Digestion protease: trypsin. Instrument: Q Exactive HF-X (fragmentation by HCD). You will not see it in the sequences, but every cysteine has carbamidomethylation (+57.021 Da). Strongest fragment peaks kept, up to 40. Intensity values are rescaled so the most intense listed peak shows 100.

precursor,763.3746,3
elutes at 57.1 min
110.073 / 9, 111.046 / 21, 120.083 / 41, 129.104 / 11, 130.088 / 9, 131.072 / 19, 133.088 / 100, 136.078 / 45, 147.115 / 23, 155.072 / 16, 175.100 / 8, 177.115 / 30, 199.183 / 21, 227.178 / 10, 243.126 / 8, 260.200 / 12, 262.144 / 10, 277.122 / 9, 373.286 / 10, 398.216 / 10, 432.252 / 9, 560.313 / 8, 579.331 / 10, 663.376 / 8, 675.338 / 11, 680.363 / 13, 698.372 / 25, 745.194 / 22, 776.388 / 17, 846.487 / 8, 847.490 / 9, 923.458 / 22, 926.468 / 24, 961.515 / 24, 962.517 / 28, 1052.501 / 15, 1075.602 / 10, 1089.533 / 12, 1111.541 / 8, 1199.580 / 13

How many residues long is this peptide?
The peptide has 20 residues.

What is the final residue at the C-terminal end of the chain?
K, that is, lysine.

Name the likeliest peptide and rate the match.
VHGVFSAPMYFEFTDQGIDK
Probability: 0.99

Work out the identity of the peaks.
imm H	110.07
imm F	120.08
y1-H2O	129.10
y1-NH3	130.09
imm Y	136.08
y1	147.12
y2	262.14
internal FE	277.12
b8 2+	398.22
y4	432.25
y5	560.31
y6	675.34
b7-H2O	680.36
b7	698.37
y7	776.39
y8	923.46
b9	926.47
y9	1052.50
b10	1089.53
y10	1199.58

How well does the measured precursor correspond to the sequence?
The error is +17.5 ppm, given a calculated m/z of 763.3613.

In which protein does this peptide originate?
HAD family hydrolase (CKN69_08645, A0A7Z8CY30, Carnobacterium divergens), residues 189 to 208.